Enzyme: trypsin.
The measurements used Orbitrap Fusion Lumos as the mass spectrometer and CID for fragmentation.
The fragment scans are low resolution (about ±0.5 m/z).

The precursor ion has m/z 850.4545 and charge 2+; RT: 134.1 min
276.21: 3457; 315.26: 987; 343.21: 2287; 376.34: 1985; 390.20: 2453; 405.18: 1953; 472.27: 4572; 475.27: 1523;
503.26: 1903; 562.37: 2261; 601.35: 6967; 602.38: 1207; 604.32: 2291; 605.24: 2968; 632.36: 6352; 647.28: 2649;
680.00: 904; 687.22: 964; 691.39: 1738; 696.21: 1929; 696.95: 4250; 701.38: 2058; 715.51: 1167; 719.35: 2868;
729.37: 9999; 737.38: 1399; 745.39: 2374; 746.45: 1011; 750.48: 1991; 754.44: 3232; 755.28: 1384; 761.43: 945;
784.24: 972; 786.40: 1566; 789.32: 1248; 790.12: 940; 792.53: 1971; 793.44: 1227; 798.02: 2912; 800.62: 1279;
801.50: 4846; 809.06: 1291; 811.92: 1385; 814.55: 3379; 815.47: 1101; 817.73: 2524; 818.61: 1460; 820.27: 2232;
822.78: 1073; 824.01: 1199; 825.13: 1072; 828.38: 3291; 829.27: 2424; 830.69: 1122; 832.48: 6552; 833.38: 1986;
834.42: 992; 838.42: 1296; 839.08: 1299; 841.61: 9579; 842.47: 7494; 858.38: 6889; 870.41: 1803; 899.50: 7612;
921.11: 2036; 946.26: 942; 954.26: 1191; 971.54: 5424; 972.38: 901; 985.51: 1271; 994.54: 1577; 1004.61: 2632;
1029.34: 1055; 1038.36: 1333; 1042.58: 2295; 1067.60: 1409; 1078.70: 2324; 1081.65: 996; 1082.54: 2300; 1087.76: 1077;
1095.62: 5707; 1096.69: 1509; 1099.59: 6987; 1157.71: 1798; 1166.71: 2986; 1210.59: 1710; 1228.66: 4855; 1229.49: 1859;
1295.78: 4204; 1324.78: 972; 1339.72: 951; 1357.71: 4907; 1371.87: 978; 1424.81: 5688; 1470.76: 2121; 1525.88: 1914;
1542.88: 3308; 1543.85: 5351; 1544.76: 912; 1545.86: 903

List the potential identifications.
  [+229.1629]-LEEQLGPVAEETR 99%

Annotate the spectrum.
{"y2": 276.21, "a1": 315.26, "b1": 343.21, "y3": 405.18, "b2": 472.27, "b3": 601.35, "b3 isotope": 602.38, "y5": 605.24, "a4": 701.38, "b4": 729.37, "y7": 801.50, "a5": 814.55, "parent-18^2+": 841.61, "y8": 858.38, "b6": 899.50, "y9": 971.54, "y9 isotope": 972.38, "b8-17": 1078.70, "y10-17": 1082.54, "b8": 1095.62, "b8 isotope": 1096.69, "y10": 1099.59, "b9": 1166.71, "y11-18": 1210.59, "y11": 1228.66, "y11 isotope": 1229.49, "b10": 1295.78, "y12-18": 1339.72, "y12": 1357.71, "b11": 1424.81, "b12": 1525.88}

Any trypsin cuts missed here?
No.

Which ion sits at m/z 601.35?
The signal at m/z 601.35 corresponds to b3, namely the first 3 residues (LEE), charge 1+.